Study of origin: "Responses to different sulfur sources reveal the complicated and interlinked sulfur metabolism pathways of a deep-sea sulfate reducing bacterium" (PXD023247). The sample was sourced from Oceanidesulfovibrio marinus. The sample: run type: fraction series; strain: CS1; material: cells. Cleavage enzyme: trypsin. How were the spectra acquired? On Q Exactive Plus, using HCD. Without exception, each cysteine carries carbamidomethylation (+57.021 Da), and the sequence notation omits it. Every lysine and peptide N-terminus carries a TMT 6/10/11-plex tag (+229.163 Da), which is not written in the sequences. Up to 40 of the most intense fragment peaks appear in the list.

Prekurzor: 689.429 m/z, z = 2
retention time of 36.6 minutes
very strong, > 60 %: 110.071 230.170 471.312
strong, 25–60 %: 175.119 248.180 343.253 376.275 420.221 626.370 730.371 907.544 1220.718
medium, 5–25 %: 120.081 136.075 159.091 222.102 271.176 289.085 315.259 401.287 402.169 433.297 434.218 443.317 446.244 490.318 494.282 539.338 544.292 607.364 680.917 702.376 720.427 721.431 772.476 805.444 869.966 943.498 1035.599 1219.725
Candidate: LQPLASYK - 99%
Mods: only the fixed ones
Molecular formula: C59[13C]8H110N12[15N]2O16
Theoretical neutral mass: 1376.8433 Da
Matched intensity: 45%
Bond coverage: 5 of 7
Order taken from the database: P3-A5
Fragment assignments: 136.075 (immonium Y) | 230.170 (tag ion) | 315.259 (a1) | 343.253 (b1) | 376.275 (y1) | 443.317 (a2) | 471.312 (b2) | 539.338 (y2) | 626.370 (y3) | 680.917 (prec-NH3^2+) | 907.544 (y6) | 1035.599 (y7)